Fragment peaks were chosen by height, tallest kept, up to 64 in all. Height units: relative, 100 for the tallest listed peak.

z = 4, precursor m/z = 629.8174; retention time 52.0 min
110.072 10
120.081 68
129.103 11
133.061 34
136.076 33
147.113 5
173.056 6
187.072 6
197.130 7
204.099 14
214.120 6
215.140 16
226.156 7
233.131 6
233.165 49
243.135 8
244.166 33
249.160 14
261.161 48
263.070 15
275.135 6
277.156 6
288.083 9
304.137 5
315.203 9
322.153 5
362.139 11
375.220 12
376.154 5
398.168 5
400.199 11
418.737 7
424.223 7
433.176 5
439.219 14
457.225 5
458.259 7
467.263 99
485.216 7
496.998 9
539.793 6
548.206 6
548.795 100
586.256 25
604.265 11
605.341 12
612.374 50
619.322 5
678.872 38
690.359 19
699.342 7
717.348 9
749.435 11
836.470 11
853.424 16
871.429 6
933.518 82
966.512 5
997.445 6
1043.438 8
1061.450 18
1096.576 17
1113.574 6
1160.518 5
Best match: ELVDM[Oxidation]LGDDGVFLYPSHPTVAPK - 0.99
Mods: oxidation on M5
Chemical formula: C114H174N26O36S
Monoisotopic mass: 2515.2305 Da
Precursor mass error: +4.0 ppm
Explained intensity: 84%
Cleavages seen: 14 of 22
Source protein: Fatty-acid amide hydrolase 2 (FAAH2, Q6GMR7)
Location: 438-460
Organism: Homo sapiens
Order not fixed by the main ion series: E1-L2, V3-M5, G7-G10, P18-V20
Labelled peaks: 110.072 imm H, 120.081 imm F, 129.103 y1-H2O, 136.076 imm Y, 147.113 y1, 173.056 int. GD, 215.140 a2, 226.156 y2-H2O, 233.165 int. FL-CO, 243.135 b2, 244.166 y2, 249.160 y5-H2O 2+, 261.161 int. FL, 263.070 int. DM[Oxidation], 277.156 int. LY, 288.083 int. GDD, 315.203 y3, 322.153 int. PSH, 362.139 int. VDM[Oxidation], 375.220 y7 2+, 376.154 int. DM[Oxidation]L, 418.737 y8 2+, 424.223 int. FLY, 433.176 int. DM[Oxidation]LG, 439.219 b4-H2O, 458.259 y9-H2O 2+, 467.263 y9 2+, 485.216 int. YPSH, 539.793 y10-H2O 2+, 548.795 y10 2+, 586.256 b5-H2O, 604.265 b5, 605.341 y11 2+, 612.374 y6, 619.322 int. PSHPTV, 678.872 y12 2+, 699.342 b6-H2O, 717.348 b6, 749.435 y7, 836.470 y8, 933.518 y9, 997.445 b10-CH4SO, 1043.438 b10-H2O, 1061.450 b10, 1096.576 y10, 1160.518 b11

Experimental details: Organism(s): Homo sapiens. Proteins were subjected to digestion with trypsin. MS/MS fragmentation: HCD.